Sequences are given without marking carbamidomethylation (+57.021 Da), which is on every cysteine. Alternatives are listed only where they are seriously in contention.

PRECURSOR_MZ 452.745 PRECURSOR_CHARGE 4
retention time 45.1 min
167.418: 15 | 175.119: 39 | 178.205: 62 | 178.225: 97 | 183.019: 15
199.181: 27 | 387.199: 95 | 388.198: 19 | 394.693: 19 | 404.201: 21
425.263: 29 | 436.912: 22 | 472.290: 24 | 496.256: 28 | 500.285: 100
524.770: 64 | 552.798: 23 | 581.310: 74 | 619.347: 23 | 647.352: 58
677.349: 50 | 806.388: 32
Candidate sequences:
* RTELFLK(gg)EHDHLR [99%]
Modifications: a diglycine remnant of ubiquitin on K7 | Formula: C79H126N26O23 | Bonds covered: 8 of 12 | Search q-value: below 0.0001 | Taxon: Homo sapiens
Ion assignments: 175.119 [y1]; 425.263 [y3]; 677.349 [y5]; 806.388 [y6]; 524.770 [y7++]; 581.310 [y8++]; 387.199 [b3]; 500.285 [b4]; 647.352 [b5]; 394.693 [y6-H2O++]; 472.290 [a4]

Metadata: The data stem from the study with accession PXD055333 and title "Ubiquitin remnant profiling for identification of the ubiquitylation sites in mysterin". The biological material was derived from Homo sapiens. The study maps ubiquitylation sites in the ubiquitin ligase mysterin by ubiquitin remnant (K-ε-GG) profiling. HEK293T cells transiently expressed FLAG-tagged wild-type mysterin or its RING finger, RZ finger, ATPase, or combined mutants, or an empty mock control, each in duplicate. Sample conditions: strain: HEK293T; material: cells; extract: K-ε-GG ubiquitin remnant peptide enrichment. Protease for the digest: trypsin. Instrument and fragmentation method: Orbitrap Fusion Lumos, HCD.